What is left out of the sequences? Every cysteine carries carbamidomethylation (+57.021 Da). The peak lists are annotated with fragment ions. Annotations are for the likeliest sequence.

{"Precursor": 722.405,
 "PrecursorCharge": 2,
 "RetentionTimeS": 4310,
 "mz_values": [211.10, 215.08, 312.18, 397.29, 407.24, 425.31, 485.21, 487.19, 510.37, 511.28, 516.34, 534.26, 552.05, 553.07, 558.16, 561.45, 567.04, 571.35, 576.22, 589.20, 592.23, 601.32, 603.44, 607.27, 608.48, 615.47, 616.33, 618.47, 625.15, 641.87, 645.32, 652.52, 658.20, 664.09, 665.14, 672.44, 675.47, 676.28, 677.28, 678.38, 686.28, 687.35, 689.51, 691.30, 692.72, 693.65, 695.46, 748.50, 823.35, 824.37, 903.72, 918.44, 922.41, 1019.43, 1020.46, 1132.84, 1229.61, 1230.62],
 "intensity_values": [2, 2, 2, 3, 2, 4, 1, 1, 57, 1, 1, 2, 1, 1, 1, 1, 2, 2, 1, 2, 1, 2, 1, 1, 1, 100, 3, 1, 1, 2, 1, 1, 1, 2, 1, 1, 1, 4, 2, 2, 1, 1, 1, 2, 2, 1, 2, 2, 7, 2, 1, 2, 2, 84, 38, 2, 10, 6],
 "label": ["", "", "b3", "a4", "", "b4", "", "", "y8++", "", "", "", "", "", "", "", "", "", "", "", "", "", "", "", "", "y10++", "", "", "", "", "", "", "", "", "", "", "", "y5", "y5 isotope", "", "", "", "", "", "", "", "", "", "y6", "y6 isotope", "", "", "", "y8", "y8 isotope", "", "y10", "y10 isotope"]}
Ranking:
1) TLPIPVFCS(+27.99)ILR	0.85
Elemental formula: C67H110N16O17S | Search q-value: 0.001 | Residues whose order the peaks leave open: T1-L2, P5-V6, C8-R12

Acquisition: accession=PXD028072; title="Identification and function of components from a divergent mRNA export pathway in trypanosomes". Species sampled: Trypanosoma cruzi Dm28c. Sample conditions: strain: Dm28c; treatment: pull-down bait TcSub2. Cleaved with trypsin. Run on LTQ Orbitrap XL ETD. Low-resolution MS/MS; allow 0.5 m/z on fragment masses.